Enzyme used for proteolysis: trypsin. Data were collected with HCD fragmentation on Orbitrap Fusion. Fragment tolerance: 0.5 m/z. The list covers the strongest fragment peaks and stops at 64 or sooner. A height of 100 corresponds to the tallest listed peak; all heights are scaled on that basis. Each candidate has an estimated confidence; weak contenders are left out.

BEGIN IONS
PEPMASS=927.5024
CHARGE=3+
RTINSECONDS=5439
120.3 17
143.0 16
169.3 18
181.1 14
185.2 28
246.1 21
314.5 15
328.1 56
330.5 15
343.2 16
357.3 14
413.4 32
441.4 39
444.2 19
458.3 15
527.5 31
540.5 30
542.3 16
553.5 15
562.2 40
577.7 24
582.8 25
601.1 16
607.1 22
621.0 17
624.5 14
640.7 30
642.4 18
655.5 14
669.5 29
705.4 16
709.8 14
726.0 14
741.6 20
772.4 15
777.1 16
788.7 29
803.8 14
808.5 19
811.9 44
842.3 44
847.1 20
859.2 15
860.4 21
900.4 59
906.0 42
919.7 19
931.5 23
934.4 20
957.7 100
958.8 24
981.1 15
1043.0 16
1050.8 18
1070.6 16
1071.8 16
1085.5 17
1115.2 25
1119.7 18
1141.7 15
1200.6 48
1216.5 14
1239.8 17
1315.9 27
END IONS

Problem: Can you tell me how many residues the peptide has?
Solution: A total of 29 residues.

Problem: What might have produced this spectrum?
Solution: RGGAVVGNMPGSGVLESAALGPYLPAIAR (secure)

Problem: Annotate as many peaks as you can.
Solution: 246.1 is y2 +AR; 527.5 is y5 +PAI; 640.7 is y6 +L; 803.8 is y7 +Y; 900.4 is y8 +P; 957.7 is y9 +G; 1070.6 is y10 +L; 1141.7 is y11 +A; 607.1 is y12²⁺ +A; 441.4 is b5; 540.5 is b6 +V; 842.3 is b9 +GNM; 1239.8 is b14; 741.6 is b16²⁺ +LE; 847.1 is b19-H2O²⁺; 958.8 is y9 iso1

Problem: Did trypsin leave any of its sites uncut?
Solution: 1 skipped, after R1.

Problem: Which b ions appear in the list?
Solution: b5, b6, b9, b14 and b16.

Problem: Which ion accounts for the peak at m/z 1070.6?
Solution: At m/z 1070.6 the ion is y10, which denotes the last 10 residues (LGPYLPAIAR), charge 1+.